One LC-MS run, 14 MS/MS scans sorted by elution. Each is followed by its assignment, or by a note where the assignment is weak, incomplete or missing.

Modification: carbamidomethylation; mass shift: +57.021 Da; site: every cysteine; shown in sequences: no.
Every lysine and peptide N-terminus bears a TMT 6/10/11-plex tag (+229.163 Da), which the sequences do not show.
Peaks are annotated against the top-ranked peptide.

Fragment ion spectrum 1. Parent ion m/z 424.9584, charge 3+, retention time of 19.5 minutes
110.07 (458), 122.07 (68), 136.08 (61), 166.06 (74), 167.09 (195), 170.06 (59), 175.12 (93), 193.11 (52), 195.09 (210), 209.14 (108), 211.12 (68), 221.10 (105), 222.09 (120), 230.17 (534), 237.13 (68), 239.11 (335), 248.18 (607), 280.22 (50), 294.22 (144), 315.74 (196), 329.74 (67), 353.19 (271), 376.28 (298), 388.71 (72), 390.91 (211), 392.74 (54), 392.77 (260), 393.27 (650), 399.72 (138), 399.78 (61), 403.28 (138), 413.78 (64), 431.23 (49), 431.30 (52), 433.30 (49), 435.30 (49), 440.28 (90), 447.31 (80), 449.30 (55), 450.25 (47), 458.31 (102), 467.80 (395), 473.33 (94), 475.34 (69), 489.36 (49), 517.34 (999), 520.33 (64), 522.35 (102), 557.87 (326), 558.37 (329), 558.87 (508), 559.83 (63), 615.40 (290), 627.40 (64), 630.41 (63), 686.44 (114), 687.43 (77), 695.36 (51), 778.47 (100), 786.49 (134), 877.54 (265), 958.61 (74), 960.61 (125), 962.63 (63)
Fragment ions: no ion series assigned
Possible peptides: no reliable match
Precursor neutral mass: 1271.853 Da

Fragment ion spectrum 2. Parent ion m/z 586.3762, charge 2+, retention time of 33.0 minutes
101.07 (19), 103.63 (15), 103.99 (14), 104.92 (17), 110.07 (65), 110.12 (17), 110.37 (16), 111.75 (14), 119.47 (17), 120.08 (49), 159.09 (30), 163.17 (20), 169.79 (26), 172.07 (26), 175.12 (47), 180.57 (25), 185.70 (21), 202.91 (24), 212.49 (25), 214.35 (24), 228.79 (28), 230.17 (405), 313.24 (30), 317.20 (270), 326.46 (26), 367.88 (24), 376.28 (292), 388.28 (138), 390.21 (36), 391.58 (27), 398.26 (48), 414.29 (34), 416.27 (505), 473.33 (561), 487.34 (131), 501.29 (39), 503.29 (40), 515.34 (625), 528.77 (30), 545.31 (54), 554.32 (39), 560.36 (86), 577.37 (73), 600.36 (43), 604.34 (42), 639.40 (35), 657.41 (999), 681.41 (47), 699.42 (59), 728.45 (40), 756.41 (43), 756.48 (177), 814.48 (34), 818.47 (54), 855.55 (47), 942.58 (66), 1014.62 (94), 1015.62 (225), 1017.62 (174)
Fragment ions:
mz,ion
376.28,y1+
473.33,y2+
560.36,y3+
657.41,y4+
728.45,y5+
515.34,b3+
699.42,b5+
639.40,y4-H2O+
681.41,b5-H2O+
487.34,a3+
577.37,p-H2O++
230.17,tag ion
Possible peptides:
1) TLAPSPK (prob. 80%)
Precursor neutral mass: 1170.738 Da

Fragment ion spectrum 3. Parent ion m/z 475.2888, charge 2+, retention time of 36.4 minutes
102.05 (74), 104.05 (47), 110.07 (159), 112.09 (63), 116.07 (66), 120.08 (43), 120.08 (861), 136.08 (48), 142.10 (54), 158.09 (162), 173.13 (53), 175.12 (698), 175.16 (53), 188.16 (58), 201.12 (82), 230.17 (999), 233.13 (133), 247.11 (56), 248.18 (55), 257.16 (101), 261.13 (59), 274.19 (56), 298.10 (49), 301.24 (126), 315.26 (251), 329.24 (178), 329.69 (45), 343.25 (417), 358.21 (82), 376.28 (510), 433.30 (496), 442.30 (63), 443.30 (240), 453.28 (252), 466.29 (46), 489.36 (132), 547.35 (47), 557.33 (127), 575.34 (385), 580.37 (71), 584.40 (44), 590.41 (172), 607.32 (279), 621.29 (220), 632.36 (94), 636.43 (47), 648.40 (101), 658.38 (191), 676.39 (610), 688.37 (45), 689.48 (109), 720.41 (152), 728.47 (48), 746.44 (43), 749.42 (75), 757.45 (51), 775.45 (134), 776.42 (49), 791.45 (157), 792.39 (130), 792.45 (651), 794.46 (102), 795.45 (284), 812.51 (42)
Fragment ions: no ion series assigned
Possible peptides: no reliable match
Precursor neutral mass: 948.563 Da

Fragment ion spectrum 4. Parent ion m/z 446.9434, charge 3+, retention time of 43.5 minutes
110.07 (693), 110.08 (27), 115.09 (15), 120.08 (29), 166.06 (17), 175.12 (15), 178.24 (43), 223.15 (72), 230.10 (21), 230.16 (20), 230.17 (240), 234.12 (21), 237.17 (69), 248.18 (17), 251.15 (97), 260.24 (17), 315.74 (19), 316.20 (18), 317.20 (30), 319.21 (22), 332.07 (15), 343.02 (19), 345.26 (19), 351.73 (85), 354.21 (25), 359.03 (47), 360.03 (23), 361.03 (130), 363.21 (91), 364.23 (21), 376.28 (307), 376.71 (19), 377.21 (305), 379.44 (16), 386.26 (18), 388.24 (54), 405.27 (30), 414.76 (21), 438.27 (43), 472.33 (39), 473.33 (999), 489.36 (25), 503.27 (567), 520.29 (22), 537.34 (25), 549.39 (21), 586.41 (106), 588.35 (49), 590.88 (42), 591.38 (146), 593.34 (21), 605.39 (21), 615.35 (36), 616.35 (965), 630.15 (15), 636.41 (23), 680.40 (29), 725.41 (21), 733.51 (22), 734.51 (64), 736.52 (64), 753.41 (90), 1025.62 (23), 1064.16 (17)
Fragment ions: no ion series assigned
Possible peptides: no reliable match
Precursor neutral mass: 1337.808 Da

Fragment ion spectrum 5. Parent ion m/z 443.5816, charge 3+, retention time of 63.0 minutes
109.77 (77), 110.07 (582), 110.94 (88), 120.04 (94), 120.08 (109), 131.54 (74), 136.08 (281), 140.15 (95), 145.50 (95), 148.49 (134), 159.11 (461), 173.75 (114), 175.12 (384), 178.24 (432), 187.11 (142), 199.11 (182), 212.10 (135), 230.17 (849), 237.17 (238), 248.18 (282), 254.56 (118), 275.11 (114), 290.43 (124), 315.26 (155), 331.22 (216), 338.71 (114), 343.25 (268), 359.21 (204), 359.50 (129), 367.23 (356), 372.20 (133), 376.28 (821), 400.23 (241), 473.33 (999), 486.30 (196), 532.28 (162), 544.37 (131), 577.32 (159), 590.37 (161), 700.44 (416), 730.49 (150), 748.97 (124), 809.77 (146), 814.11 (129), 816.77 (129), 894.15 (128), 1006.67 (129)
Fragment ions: no ion series assigned
Possible peptides: none found
Precursor neutral mass: 1327.723 Da

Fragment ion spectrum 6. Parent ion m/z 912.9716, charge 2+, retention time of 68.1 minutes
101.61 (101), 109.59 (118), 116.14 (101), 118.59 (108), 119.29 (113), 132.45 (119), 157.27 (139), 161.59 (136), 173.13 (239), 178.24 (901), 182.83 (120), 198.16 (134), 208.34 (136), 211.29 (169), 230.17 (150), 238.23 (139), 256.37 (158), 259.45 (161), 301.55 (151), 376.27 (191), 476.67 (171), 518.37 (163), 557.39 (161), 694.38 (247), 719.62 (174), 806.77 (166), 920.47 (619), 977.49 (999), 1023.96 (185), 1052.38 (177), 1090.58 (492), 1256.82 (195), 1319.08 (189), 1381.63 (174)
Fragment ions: no ion series assigned
Possible peptides: no reliable match
Precursor neutral mass: 1823.929 Da

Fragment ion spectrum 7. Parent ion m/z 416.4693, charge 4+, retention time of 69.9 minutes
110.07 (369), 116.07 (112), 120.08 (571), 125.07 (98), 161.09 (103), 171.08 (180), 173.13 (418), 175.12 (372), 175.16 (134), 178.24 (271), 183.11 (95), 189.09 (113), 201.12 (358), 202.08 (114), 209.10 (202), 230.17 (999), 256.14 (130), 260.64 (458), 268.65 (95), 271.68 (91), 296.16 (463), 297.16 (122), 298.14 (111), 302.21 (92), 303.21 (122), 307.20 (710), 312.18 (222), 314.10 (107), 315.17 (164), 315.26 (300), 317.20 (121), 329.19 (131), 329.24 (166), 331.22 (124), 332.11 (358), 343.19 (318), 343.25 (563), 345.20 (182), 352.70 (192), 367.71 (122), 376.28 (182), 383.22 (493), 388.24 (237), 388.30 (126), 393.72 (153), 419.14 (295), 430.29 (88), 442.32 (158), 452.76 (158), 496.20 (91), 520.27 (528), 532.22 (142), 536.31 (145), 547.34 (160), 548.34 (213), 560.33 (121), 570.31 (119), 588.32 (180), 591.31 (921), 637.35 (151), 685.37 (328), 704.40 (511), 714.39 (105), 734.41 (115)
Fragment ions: no ion series assigned
Possible peptides: none found
Precursor neutral mass: 1661.848 Da

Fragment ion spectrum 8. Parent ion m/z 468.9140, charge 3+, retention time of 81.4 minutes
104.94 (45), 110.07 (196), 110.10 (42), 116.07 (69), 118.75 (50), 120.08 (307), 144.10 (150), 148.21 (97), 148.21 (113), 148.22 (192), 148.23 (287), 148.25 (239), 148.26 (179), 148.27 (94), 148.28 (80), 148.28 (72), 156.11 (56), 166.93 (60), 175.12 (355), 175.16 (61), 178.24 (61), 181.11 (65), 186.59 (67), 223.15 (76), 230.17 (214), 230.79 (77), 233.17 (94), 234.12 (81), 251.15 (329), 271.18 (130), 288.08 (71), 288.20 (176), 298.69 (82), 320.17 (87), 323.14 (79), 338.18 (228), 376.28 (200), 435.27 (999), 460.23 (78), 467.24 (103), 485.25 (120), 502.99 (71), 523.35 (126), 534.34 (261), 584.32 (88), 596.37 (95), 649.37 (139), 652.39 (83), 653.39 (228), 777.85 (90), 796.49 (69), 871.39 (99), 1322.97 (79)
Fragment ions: no ion series assigned
Possible peptides: unassigned
Precursor neutral mass: 1403.720 Da

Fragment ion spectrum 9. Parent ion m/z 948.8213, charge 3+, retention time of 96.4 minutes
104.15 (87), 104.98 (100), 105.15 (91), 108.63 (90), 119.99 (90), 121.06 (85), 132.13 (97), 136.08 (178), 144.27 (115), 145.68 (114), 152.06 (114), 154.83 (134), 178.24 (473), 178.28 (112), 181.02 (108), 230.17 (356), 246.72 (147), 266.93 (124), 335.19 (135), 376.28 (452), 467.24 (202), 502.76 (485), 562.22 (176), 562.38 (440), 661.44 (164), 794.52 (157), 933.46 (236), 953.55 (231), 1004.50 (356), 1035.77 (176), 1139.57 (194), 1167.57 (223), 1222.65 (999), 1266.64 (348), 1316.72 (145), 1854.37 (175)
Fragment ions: no ion series assigned
Possible peptides: unidentified
Precursor neutral mass: 2843.442 Da

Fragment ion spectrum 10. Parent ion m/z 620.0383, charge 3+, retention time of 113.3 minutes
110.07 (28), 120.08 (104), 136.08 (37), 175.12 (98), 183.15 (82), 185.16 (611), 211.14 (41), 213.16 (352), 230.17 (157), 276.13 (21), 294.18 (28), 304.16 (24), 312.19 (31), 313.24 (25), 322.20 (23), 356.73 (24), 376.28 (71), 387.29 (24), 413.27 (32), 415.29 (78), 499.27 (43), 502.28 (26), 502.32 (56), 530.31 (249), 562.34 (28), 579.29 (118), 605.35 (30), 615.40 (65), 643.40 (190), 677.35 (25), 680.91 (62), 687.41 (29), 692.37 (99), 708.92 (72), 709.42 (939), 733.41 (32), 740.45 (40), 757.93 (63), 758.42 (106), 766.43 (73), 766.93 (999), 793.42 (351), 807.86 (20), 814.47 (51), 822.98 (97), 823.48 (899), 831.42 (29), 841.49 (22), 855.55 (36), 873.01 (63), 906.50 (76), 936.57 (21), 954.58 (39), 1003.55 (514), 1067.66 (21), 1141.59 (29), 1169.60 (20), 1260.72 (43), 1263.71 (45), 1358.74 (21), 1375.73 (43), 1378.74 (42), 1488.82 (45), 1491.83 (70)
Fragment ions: no ion series assigned
Possible peptides: none found
Precursor neutral mass: 1857.093 Da

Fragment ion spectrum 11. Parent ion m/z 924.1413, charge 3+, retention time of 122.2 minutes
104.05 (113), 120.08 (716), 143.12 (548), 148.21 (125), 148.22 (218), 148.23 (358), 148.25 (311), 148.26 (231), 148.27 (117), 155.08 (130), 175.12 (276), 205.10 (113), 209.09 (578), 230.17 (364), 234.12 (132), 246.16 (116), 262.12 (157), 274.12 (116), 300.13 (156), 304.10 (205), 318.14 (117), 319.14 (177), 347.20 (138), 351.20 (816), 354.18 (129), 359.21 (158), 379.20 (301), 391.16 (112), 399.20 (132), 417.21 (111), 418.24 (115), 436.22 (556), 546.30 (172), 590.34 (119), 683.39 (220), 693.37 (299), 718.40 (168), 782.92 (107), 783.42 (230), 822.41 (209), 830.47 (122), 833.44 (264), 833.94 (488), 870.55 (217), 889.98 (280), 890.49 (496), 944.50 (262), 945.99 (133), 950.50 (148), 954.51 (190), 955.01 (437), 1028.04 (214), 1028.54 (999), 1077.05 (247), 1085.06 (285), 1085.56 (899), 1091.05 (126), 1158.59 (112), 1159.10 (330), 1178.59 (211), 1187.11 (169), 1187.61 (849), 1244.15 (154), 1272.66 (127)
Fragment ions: no ion series assigned
Possible peptides: no reliable match
Precursor neutral mass: 2769.402 Da

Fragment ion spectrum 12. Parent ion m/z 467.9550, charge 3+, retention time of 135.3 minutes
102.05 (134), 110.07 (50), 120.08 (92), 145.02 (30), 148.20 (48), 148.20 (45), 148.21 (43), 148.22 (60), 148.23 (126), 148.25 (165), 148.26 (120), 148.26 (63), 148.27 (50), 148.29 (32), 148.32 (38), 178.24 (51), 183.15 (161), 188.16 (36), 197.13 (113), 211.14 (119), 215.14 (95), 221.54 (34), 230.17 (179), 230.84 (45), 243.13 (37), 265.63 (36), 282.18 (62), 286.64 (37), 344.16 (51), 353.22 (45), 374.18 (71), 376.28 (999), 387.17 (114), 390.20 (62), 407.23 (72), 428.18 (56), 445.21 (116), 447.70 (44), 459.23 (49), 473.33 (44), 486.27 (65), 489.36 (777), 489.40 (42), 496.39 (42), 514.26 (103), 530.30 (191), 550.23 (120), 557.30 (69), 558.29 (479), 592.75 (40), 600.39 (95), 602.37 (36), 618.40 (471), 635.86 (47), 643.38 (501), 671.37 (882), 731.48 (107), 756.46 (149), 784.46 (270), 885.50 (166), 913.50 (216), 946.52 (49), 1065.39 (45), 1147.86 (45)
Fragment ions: no ion series assigned
Possible peptides: unknown
Precursor neutral mass: 1400.843 Da

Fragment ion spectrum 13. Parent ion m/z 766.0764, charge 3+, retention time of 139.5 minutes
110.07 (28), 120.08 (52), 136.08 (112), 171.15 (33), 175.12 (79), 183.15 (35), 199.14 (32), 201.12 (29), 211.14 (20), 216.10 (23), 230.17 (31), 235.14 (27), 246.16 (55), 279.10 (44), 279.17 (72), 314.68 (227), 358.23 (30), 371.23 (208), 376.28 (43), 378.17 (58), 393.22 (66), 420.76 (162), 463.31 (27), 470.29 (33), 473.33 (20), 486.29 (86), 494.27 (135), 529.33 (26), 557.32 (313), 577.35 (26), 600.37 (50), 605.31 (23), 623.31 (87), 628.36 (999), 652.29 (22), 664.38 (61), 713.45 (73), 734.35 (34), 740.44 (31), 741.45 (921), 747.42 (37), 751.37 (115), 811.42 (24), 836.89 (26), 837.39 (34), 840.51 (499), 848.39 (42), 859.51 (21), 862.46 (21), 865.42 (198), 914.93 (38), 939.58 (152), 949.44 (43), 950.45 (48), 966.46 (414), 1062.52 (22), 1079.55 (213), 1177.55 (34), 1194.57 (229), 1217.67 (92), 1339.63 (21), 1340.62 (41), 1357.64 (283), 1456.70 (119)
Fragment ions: no ion series assigned
Possible peptides: no confident match
Precursor neutral mass: 2295.207 Da

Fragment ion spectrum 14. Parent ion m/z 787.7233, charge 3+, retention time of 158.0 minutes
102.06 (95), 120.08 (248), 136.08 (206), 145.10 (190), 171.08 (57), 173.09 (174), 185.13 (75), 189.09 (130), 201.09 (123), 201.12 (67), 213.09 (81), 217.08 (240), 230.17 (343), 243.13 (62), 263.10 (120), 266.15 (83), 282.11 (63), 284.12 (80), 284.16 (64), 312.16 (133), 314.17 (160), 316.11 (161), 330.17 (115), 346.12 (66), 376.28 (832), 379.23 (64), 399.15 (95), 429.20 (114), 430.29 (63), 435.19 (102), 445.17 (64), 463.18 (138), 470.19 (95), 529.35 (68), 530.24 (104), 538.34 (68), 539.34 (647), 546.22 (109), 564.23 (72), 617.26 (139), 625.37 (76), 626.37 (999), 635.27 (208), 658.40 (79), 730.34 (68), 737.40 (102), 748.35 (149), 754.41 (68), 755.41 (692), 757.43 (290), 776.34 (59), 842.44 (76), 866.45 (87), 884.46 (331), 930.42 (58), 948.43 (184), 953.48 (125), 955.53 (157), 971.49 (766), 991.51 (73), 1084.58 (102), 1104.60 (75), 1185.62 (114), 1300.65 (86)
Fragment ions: no ion series assigned
Possible peptides: unknown
Precursor neutral mass: 2360.148 Da

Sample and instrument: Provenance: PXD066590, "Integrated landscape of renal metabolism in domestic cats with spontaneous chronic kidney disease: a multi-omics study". The sample was sourced from Felis catus. The sample: material: kidney medulla. Proteins were proteolysed with trypsin. The instrument was Orbitrap Fusion Lumos.